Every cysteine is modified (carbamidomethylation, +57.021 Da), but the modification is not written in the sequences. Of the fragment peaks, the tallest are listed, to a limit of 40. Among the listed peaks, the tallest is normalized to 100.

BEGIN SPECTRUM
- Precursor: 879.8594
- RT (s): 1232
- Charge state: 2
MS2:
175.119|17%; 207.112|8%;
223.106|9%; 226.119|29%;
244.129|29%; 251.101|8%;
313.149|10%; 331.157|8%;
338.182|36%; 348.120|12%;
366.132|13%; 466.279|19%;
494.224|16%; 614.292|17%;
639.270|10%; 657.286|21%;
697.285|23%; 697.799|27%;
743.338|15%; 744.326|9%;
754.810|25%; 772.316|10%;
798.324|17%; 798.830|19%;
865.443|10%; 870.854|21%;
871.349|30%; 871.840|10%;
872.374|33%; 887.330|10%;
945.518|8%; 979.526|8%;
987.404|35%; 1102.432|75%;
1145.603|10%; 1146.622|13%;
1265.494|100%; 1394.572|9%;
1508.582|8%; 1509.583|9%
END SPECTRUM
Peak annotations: y1 175.119, a2 223.106, int(DK) 244.129, b2 251.101, y2 338.182, b3-H2O 348.120, b3 366.132, b4 494.224, y4 614.292, b5-H2O 639.270, b5 657.286, y5 743.338, y11++ 754.810, b6 772.316, y12++ 798.324, y12++ iso1 798.830, precursor-H2O++ 870.854, precursor-NH3++ 871.349, y6 872.374, b7 887.330, y7 987.404, y8 1102.432, y9 1265.494
Candidates, best first: {"YSDKYDDEEFEYR": "99%"}
PTMs: none
Theoretical neutral mass: 1757.7057 Da
Protein match: Cyclin-dependent kinases regulatory subunit 1 (CKS1B, P61024)
Position in protein: 8-20
Observed mass: 1757.704 Da

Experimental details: The sample was taken from Homo sapiens. Sample details: strain: HEK293T; material: virus-like particles; genotype: GAG-unrelated bait (control). MS2 fragmentation method: HCD.